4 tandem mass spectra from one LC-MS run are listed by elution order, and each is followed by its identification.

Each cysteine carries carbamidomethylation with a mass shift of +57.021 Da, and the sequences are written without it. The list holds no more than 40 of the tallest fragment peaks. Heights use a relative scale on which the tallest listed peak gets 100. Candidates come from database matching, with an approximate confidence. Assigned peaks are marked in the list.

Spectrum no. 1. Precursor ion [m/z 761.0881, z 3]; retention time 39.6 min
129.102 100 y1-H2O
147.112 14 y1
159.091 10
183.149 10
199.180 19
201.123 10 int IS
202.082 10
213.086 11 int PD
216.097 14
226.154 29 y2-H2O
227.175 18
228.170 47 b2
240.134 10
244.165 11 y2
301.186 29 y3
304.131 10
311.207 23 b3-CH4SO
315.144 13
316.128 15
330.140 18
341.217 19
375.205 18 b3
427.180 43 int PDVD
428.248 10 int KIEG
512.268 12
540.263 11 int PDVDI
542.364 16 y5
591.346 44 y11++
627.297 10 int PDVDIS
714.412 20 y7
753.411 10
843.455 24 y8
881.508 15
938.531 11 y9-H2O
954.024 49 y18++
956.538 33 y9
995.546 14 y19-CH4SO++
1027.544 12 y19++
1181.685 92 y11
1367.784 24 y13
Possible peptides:
* VKM(+15.99)PDVDISVPKIEGDLKGPK (prob. 99%)
Share of listed intensity explained: 78% | Protein: Neuroblast differentiation-associated protein AHNAK (AHNAK, Q09666) | Neutral mass: 2280.242 Da

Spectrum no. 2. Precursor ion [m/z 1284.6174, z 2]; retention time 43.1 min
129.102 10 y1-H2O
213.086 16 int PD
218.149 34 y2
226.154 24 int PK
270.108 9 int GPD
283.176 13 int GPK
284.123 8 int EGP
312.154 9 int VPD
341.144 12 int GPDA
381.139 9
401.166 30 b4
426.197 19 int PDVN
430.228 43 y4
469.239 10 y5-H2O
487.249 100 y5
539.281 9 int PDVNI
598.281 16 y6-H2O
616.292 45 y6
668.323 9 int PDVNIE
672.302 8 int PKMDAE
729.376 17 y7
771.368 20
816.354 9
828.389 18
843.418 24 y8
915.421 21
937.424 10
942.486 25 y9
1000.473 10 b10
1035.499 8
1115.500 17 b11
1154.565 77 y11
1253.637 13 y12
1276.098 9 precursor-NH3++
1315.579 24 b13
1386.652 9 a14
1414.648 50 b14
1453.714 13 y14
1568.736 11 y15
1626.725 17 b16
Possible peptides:
* ADVDVSGPKMDAEVPDVNIEGPDAK (prob. 99%)
Share of listed intensity explained: 89% | Protein: Neuroblast differentiation-associated protein AHNAK (AHNAK, Q09666) | Neutral mass: 2567.220 Da

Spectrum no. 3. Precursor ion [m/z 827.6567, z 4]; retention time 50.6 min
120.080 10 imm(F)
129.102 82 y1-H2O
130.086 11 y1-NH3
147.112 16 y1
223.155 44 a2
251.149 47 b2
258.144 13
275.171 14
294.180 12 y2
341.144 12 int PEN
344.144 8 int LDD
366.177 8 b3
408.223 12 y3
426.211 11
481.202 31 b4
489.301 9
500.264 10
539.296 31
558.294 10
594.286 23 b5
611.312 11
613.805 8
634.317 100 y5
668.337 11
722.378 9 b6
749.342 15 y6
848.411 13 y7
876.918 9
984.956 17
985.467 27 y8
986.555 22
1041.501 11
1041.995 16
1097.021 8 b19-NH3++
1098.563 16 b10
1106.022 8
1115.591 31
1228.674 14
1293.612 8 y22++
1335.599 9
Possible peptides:
* HLDDLKGTFAQ(+0.98)LSELHCDKLHVDPENFK (prob. 90%)
* HLDDLKGTFAQLSELHCDKLHVDPENFK with an M+1 precursor (prob. 5%)
Share of listed intensity explained: 66% | Neutral mass: 3306.598 Da

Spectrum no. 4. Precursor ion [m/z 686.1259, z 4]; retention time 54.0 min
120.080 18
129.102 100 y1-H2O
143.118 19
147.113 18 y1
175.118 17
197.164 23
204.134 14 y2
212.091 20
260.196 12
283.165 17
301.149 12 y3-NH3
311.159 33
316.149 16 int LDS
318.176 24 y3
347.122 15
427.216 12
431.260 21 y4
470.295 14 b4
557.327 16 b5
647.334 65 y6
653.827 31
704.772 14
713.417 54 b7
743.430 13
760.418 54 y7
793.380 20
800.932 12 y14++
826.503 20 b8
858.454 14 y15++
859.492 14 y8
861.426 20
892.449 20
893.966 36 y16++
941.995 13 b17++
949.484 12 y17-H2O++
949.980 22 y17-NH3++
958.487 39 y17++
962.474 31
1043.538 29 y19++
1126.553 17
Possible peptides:
* KILDSVGIEADDDRLNKVISELNGK (prob. 99%)
Share of listed intensity explained: 64% | Protein: Large ribosomal subunit protein P2 (RPLP2, P05387) | Neutral mass: 2740.474 Da

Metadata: Sample from Homo sapiens. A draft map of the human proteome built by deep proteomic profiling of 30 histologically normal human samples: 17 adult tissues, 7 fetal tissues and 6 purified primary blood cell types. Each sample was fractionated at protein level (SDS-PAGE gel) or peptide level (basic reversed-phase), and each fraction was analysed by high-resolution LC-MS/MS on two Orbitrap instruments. The sample: clinical group: histologically normal; time: fetal; material: heart; extract: basic reversed-phase peptide fractionation; method: basic reversed-phase fractionation, LTQ Orbitrap Elite; fraction: 13. Proteolytic enzyme: trypsin. Fragmentation type: HCD.